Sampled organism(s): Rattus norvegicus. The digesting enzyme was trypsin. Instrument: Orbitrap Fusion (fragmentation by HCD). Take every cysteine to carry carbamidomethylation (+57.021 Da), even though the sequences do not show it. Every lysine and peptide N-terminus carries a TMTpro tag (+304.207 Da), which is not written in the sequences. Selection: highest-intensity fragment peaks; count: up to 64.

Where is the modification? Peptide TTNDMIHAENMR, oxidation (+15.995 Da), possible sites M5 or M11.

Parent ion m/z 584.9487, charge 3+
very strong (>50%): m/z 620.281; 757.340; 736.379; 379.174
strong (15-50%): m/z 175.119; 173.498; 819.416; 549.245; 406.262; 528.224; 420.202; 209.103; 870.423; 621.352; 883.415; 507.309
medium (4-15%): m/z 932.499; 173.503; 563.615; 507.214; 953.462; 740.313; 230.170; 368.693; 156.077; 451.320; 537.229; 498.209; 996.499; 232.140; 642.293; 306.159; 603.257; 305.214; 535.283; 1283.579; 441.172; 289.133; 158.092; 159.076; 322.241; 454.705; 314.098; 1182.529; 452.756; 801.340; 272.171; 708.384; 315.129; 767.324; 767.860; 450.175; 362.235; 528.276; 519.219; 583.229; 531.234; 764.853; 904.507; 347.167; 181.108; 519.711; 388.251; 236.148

Site: M5. Peptide: TTNDM[Oxidation]IHAENMR. Checked against y6++ at 379.174, y5+ at 620.281 and y6+ at 757.340: M5 fits, no fit for M11.

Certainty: very strong, 99%
Peak assignments: 158.092 is y1-NH3+, 175.119 is y1+, 181.108 is int. HA-CO, 209.103 is int. HA, 289.133 is y2-NH3+, 305.214 is whole tag, 306.159 is y2+, 315.129 is int. AEN, 379.174 is y6++, 406.262 is b1+, 420.202 is y3+, 507.309 is b2+, 531.234 is y4-H2O+, 549.245 is y4+, 563.615 is precursor-CH4SO+++, 603.257 is y5-NH3+, 620.281 is y5+, 621.352 is b3+, 708.384 is a4+, 736.379 is b4+, 740.313 is y6-NH3+, 757.340 is y6+, 819.416 is b5-CH4SO+, 870.423 is y7+, 883.415 is b5+, 932.499 is b6-CH4SO+, 953.462 is y8-CH4SO+, 996.499 is b6+, 1182.529 is y10-CH4SO+, 1283.579 is y11-CH4SO+